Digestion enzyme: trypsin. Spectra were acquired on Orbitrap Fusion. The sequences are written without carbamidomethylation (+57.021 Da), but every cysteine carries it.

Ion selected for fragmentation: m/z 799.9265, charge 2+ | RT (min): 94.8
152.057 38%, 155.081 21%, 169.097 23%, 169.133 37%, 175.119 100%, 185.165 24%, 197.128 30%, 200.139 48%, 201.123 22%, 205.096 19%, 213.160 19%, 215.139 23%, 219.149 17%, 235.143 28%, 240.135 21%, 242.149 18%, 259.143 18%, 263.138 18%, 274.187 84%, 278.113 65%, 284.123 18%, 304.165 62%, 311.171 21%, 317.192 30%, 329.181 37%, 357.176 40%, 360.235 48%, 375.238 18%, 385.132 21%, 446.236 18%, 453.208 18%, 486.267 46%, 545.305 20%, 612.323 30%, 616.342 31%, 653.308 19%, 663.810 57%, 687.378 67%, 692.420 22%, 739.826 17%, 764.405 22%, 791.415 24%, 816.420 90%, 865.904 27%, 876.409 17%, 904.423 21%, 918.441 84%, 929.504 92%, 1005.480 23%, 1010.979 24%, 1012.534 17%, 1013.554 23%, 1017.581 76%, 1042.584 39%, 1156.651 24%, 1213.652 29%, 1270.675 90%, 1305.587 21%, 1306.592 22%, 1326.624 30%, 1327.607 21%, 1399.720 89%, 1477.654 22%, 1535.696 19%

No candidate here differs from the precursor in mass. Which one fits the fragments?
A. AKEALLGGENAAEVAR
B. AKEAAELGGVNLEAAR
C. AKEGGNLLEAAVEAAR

Candidate C, AKEGGNLLEAAVEAAR.

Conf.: high
Peak annotations: 175.119 = y1, 317.192 = y3, 446.236 = y4, 545.305 = y5, 616.342 = y6, 687.378 = y7, 816.420 = y8, 929.504 = y9, 1042.584 = y10, 1213.652 = y12, 1270.675 = y13, 1399.720 = y14, 764.405 = y15^2+, 200.139 = b2, 329.181 = b3, 311.171 = b3-H2O, 791.415 = precursor-NH3^2+, 242.149 = internal-AAV
Further peaks fit a co-eluting peptide: VGFVYVGPVGDGGWTYEHDKGR, charge 3, m/z 799.05; its peaks: 304.165 = b3, 360.235 = y3, 612.323 = y5, 904.423 = y7, 1005.480 = y8, 1305.587 = y11